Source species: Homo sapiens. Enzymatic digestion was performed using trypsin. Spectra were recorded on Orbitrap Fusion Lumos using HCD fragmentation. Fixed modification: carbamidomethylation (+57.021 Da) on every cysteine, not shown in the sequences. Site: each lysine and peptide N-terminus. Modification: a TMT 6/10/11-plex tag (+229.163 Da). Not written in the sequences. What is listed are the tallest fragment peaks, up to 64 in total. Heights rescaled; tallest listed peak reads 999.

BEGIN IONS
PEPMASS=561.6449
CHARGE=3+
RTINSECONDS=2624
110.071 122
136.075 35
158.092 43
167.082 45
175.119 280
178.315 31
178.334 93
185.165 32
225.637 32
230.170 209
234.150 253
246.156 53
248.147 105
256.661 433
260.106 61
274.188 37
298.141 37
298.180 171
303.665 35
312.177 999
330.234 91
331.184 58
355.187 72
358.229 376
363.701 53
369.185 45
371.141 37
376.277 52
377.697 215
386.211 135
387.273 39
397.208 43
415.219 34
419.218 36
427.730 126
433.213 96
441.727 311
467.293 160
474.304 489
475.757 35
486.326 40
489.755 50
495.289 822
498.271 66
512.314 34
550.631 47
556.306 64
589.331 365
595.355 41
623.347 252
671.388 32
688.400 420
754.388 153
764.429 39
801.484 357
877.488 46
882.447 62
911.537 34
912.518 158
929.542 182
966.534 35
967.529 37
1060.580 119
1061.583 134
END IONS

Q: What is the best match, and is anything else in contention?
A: QHQMQLVDSIVR
Est. probability: 99%

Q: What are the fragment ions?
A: 110.07 is immonium H; 158.09 is y1-NH3; 175.12 is y1; 230.17 is cleaved tag; 248.15 is b2++; 260.11 is QM internal; 274.19 is y2; 303.67 is b3-NH3++; 312.18 is b3++; 330.23 is a1; 358.23 is b1; 369.19 is b4-NH3++; 377.70 is b4++; 387.27 is y3; 415.22 is LVDS internal; 433.21 is b5-NH3++; 441.73 is b5++; 467.29 is a2; 474.30 is y4; 489.76 is b6-NH3++; 495.29 is b2; 498.27 is b6++; 589.33 is y5; 595.36 is a3; 623.35 is b3; 688.40 is y6; 754.39 is b4; 801.48 is y7; 882.45 is b5; 911.54 is y8-H2O; 912.52 is y8-NH3; 929.54 is y8; 1060.58 is y9; 1061.58 is y9 isotope

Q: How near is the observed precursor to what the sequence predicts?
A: m/z calculated: 561.6452. Resulting error: -0.5 ppm.

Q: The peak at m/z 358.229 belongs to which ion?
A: m/z 358.229 represents b1, namely the first residue (Q), charge 1+.

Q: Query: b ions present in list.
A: b1, b2, b3, b4, b5 and b6.

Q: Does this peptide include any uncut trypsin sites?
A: Zero.